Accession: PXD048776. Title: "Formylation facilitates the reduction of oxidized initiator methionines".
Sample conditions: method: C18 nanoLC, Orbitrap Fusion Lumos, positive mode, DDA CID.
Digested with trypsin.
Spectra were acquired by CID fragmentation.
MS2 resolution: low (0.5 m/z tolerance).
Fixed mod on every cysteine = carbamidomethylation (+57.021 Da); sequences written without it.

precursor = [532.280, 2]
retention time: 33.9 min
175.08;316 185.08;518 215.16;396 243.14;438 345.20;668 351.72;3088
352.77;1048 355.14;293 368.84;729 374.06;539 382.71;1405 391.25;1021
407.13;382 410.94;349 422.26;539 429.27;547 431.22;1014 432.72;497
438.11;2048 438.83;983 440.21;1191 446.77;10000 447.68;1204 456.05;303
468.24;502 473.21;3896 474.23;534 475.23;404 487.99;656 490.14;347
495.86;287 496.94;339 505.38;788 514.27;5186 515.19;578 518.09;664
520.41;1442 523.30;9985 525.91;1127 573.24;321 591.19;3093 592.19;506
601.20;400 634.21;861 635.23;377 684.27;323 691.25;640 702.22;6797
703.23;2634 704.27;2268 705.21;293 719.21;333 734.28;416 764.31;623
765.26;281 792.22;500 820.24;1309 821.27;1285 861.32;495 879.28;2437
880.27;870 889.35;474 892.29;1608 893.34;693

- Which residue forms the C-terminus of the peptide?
  Arginine [R].

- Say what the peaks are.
  y1 +R at 175.08, y3 +GI at 345.20, y4 +Q at 473.21, y6 +TW(+31.99) at 792.22, y7 +S at 879.28, y7(2+) at 440.21, b2 +LA at 185.08, b5 +STW(+31.99) at 591.19, b6 +Q at 719.21, b8 +GI at 889.35, y7-H2O(2+) at 431.22, b4-H2O at 355.14, b5-H2O at 573.24, b6-NH3 at 702.22, prec-H2O(2+) at 523.30, y4 M+1 at 474.23, b5 M+1 at 592.19, b6-NH3 M+1 at 703.23, y7 M+1 at 880.27

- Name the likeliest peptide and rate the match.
  LASTW(+31.99)QGIR [0.90]

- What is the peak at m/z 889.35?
  m/z 889.35 = b8; the first 8 residues (LASTWQGI), charge 1+.